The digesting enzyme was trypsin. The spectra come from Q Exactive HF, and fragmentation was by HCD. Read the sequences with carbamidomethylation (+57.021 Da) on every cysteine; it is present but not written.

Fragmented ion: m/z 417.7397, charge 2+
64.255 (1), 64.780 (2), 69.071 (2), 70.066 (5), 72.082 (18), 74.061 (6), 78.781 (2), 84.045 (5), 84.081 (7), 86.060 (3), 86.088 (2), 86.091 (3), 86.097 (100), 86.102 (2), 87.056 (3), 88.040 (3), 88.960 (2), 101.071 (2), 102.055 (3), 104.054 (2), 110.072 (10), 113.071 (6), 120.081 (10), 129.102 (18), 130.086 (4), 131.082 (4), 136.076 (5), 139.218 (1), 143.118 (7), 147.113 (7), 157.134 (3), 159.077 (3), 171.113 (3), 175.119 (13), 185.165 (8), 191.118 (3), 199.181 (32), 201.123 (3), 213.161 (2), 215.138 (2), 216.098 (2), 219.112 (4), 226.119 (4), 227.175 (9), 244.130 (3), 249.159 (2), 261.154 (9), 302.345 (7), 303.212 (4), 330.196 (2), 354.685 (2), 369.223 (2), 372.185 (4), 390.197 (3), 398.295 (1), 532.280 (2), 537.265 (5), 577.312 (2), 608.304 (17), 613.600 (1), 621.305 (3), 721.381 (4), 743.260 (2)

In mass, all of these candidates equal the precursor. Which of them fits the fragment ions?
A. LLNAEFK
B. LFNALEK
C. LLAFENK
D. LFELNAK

Choose C, LLAFENK.

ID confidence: 0.99
Ions assigned:
147.113  y1
261.154  y2
390.197  y3
537.265  y4
608.304  y5
721.381  y6
227.175  b2
129.102  y1-H2O
130.086  y1-NH3
244.130  y2-NH3
372.185  y3-H2O
199.181  a2
191.118  internal-AF-CO
219.112  internal-AF
84.045  imm E-H2O
84.081  imm K-NH3
86.097  imm L/I
87.056  imm N
102.055  imm E
120.081  imm F